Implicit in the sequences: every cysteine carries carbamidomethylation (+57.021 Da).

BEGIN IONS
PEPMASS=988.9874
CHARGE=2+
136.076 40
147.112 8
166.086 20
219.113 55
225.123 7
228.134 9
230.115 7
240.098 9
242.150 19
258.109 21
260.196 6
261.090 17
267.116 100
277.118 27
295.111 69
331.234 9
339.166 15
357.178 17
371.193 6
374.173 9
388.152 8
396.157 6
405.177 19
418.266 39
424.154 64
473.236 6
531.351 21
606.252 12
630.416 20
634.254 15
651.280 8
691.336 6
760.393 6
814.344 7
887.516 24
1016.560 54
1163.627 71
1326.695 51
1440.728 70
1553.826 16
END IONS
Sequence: YMELNYFEQEVLSAIK
Assignment confidence: near certain
Modified residues: none
Molecular formula: C91H137N19O28S
Monoisotopic mass: 1975.9601 Da
Precursor error: +0.1 ppm
Matched intensity: 85%
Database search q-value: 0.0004
Protein: HSac2 domain-containing protein (NEMVEDRAFT_v1g127574, A7SQI5)
Order not shown by the fragments: Y1-M2, Q9-E10
Fragment ions: 136.076 imm(Y), 147.112 y1, 228.134 internal LN, 230.115 internal EQ-CO, 240.098 internal EQ-H2O, 258.109 internal EQ, 260.196 y2, 261.090 internal ME, 267.116 a2, 277.118 internal FE, 295.111 b2, 331.234 y3, 339.166 internal ELN-H2O, 357.178 internal ELN, 374.173 internal MEL, 396.157 a3, 405.177 internal FEQ, 418.266 y4, 424.154 b3, 531.351 y5, 630.416 y6, 634.254 b5-NH3, 651.280 b5, 814.344 b6, 887.516 y8, 1016.560 y9, 1163.627 y10, 1326.695 y11, 1440.728 y12, 1553.826 y13

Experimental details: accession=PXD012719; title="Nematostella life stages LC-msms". Organism: Nematostella vectensis. Eggs dejellied with cysteine; lysis in 8 M urea/ammonium bicarbonate, DTT/iodoacetamide, trypsin digestion, C18 StageTip desalting; nanoUHPLC 180-min gradient on 50 cm PepMap C18, Q Exactive Plus, data-dependent top-15 HCD. The digesting enzyme was trypsin. Fragment m/z values are singly charged equivalents where a charge could be assigned, and as recorded otherwise.